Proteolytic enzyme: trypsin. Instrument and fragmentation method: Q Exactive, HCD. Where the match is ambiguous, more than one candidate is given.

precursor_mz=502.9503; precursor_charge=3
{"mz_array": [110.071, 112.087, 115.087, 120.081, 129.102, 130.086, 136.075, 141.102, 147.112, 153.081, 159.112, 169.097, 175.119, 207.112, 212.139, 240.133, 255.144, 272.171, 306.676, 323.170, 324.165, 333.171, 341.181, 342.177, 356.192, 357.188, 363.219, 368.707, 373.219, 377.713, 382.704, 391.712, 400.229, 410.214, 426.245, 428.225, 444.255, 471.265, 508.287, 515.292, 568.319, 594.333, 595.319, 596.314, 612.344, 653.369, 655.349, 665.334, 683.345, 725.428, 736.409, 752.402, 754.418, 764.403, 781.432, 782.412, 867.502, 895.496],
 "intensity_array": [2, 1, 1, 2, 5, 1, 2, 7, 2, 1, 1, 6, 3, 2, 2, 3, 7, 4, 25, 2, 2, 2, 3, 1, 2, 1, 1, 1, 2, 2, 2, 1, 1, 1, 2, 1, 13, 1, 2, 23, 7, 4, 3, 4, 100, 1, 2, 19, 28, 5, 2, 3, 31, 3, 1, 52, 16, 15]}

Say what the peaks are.
112.087 -> Imm-R-NH3 | 141.102 -> int. AP-CO | 169.097 -> int. AP | 175.119 -> y1+ | 240.133 -> int. APA | 255.144 -> y2-NH3+ | 272.171 -> y2+ | 306.676 -> y6++ | 333.171 -> b7-H2O++ | 341.181 -> int. PAAT | 342.177 -> b7++ | 356.192 -> y3-NH3+ | 357.188 -> b3+ | 363.219 -> y7++ | 373.219 -> y3+ | 382.704 -> b8-H2O++ | 391.712 -> b8++ | 400.229 -> a4+ | 410.214 -> b4-H2O+ | 426.245 -> y4-H2O+ | 428.225 -> b4+ | 444.255 -> y4+ | 515.292 -> y5+ | 568.319 -> a6+ | 594.333 -> y6-H2O+ | 595.319 -> y6-NH3+ | 596.314 -> b6+ | 612.344 -> y6+ | 655.349 -> a7+ | 665.334 -> b7-H2O+ | 683.345 -> b7+ | 725.428 -> y7+ | 754.418 -> a8+ | 764.403 -> b8-H2O+ | 782.412 -> b8+ | 867.502 -> a9+ | 895.496 -> b9+

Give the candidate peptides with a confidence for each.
{"EARAPASVLPAATPR": 0.99}

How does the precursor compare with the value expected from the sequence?
That is an error of -1.6 ppm, since the calculated m/z is 502.9511.

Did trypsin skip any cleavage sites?
1 altogether: after R3.